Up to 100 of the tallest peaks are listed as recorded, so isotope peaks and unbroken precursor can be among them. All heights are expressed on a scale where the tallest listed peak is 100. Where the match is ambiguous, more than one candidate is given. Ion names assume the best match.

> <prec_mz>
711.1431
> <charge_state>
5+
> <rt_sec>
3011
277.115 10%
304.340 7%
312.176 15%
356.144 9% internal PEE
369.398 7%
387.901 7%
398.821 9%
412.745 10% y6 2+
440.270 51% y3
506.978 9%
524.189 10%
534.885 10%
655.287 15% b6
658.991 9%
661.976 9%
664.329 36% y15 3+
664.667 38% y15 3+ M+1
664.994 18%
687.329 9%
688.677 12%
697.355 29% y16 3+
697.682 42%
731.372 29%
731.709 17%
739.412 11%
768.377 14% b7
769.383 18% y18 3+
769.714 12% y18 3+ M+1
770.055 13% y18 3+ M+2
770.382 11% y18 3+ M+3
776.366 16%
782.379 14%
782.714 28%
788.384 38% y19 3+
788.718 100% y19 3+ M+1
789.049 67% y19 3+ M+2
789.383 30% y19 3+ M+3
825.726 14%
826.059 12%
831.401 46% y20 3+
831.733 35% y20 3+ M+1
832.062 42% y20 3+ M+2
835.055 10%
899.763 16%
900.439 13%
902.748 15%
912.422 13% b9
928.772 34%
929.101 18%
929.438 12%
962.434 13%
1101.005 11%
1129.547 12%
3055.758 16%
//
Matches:
1) LEGPEEISGFEGDTVSLQC(cam)TYREELRDHRK isolated at M+1, highly likely, 90%
PTMs: carbamidomethylation on C19
Calculated mass: 3549.6794 Da
Intensity explained: 56%
Backbone bonds with an ion: 10 of 29
Source protein: CMRF35-like molecule 9 (CD300LG, Q6UXG3)
Residues: 19-48
Species: Homo sapiens
Precursor neutral mass: 3550.679 Da (M+1 peak)

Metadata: The sample derives from Homo sapiens. Sample conditions: material: urine; method: MStern blot, Q Exactive, 75 min gradient, DDA. Fragment ions were generated by HCD.